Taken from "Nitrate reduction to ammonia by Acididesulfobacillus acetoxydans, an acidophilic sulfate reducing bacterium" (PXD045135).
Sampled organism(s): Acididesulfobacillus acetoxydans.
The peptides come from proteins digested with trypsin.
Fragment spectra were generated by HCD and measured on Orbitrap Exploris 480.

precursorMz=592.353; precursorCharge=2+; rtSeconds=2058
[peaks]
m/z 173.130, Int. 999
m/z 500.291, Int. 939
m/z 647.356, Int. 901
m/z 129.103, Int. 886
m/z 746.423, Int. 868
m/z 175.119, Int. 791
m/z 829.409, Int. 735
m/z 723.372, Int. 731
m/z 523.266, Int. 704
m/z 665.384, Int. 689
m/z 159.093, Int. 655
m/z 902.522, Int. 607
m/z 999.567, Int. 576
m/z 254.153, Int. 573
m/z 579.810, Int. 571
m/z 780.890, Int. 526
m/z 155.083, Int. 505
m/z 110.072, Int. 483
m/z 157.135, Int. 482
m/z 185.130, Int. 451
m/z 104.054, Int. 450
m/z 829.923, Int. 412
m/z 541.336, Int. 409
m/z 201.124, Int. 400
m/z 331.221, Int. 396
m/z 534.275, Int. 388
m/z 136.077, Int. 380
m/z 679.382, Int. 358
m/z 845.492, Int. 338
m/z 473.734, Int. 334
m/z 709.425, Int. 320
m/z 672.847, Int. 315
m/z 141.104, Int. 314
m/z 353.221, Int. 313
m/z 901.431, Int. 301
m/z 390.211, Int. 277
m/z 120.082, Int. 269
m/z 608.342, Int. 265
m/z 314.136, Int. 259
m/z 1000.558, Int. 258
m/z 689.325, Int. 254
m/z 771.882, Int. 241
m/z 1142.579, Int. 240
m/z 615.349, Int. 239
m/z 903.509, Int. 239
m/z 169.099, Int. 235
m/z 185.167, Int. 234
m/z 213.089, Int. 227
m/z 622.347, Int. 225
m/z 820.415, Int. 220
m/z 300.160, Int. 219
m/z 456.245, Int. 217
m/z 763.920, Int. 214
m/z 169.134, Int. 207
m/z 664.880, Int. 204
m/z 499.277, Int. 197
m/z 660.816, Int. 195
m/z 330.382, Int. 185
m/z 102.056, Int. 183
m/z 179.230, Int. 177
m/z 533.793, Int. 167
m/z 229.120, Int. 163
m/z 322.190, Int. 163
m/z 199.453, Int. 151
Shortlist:
* ALPGVVLIMDR (confident, 99%)
Mods: none
Chemical formula: C53H94N14O14S
Backbone bonds with an ion: 7 of 10
Protein match: 1-acyl-sn-glycerol-3-phosphate acyltransferase (DEACI_2599, A0A8S0VXL7)
Peaks accounted for: 104.054 Imm-M, 157.135 a2, 175.119 y1, 185.130 b2, 254.153 int PGV, 353.221 int PGVV, 500.291 y9++, 534.275 y4, 647.356 y5, 746.423 y6, 845.492 y7, 902.522 y8, 999.567 y9